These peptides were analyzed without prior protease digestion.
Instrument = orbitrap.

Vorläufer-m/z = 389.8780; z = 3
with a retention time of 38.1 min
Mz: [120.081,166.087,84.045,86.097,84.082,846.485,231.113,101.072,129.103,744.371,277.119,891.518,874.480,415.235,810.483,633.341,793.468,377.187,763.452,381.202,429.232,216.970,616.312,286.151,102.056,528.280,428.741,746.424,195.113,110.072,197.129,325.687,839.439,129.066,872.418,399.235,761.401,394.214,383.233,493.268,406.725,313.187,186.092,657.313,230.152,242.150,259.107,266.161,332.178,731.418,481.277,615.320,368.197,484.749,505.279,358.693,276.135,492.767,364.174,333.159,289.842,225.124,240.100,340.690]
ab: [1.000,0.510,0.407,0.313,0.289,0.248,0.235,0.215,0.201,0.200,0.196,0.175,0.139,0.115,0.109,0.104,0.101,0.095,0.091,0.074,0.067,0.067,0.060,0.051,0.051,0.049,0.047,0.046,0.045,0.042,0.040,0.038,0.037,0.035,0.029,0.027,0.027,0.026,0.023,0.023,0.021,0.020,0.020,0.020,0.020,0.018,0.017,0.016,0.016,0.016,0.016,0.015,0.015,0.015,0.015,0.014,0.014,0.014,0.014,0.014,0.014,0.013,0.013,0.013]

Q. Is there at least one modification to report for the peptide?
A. Modified: yes (oxidation on M3).

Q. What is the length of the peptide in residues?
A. 9 residues in total.

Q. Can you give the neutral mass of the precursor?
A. 1166.612 Da, the result of (m/z minus 1.00728) times 3.

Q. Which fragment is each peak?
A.
166.087,y1 +F
230.152,b2 +KT
377.187,b3 +M(ox)
505.279,b4 +K
633.341,b5 +Q
761.401,b6 +Q
381.202,b6 2+
874.480,b7 +L
276.135,y2-H2O
277.119,y2-NH3
313.187,b3-CH4SO
615.320,b5-H2O
616.312,b5-NH3
744.371,b6-NH3
810.483,b7-CH4SO
428.741,b7-H2O 2+
429.232,b7-NH3 2+
492.767,b8-H2O 2+
493.268,b8-NH3 2+
846.485,a7
242.150,internal QL
84.045,imm(Q-NH3)
84.082,imm(K-NH3)
86.097,imm(L/I)
101.072,imm(Q)
120.081,imm(F)

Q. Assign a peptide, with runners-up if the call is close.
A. KTM(ox)KQQLQF
Conf.: 0.99

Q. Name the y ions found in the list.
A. y1.

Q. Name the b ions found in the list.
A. b2, b3, b4, b5, b6 and b7.